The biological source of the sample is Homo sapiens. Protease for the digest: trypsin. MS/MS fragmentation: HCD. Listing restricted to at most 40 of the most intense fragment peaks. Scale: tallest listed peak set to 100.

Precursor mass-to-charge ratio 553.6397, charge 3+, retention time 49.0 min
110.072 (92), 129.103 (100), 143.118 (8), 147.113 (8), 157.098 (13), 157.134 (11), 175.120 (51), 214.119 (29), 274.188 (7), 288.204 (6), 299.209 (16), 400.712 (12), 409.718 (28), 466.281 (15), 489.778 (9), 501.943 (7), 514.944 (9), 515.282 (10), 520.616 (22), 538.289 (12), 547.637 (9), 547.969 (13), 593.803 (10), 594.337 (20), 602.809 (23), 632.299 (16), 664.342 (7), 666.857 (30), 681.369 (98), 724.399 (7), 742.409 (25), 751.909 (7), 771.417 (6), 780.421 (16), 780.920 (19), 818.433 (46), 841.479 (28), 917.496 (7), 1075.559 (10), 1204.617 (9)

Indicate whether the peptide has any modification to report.
No reportable modification.

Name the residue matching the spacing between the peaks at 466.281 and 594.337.
The separation is 128.056, consistent with glutamine (Q) at residue mass 128.059.

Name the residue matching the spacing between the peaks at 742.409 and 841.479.
Observed difference: 99.070. Matching residue: valine (V). Residue mass: 99.068.

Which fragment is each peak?
175.120 is y1, 466.281 is y3, 594.337 is y4, 681.369 is y5, 818.433 is y6, 409.718 is y6²⁺, 917.496 is y7, 1075.559 is y9, 538.289 is y9²⁺, 1204.617 is y10, 602.809 is y10²⁺, 666.857 is y11²⁺, 751.909 is y13²⁺, 780.421 is y14²⁺, 520.616 is y14³⁺, 157.098 is b2, 214.119 is b3, 742.409 is b8, 841.479 is b9, 489.778 is b10²⁺, 664.342 is y5-NH3, 400.712 is y6-H2O²⁺, 593.803 is y10-H2O²⁺, 771.417 is y14-H2O²⁺, 724.399 is b8-H2O, 129.103 is a2, 547.637 is parent-H2O³⁺, 547.969 is parent-NH3³⁺, 299.209 is internal-GLK, 110.072 is Imm-H, 780.920 is y14²⁺+i

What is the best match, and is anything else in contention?
VGGLKESAVHSQYKR (high)